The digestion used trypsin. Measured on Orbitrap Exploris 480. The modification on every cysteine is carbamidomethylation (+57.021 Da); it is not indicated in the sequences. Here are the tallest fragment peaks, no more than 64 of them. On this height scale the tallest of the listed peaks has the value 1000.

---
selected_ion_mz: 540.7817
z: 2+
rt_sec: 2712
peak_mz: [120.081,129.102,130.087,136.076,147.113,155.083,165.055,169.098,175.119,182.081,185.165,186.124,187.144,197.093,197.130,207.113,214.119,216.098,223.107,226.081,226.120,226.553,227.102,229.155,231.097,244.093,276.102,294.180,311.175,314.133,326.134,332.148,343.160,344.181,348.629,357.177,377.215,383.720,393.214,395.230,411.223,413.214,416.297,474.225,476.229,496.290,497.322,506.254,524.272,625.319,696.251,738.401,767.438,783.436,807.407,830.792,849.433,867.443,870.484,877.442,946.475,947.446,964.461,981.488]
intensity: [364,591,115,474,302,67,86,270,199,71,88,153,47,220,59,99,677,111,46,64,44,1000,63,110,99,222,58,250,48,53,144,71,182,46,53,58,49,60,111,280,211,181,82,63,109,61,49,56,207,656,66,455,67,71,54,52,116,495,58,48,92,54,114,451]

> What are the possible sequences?
VNELTETFK
Confidence in the match: confident, 99%

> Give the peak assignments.
ion	m/z
F immonium	120.081
y1-H2O	129.102
y1-NH3	130.087
y1	147.113
a2	186.124
b2-NH3	197.093
b2	214.119
NE-CO internal	216.098
NE-H2O internal	226.081
TE internal	231.097
NE internal	244.093
y2	294.180
TET-H2O internal	314.133
b3-NH3	326.134
TET internal	332.148
b3	343.160
ELT internal	344.181
NEL internal	357.177
y3-H2O	377.215
y3	395.230
y4-H2O	506.254
y4	524.272
y5	625.319
y6	738.401
y7-H2O	849.433
y7	867.443
y8-NH3	964.461
y8	981.488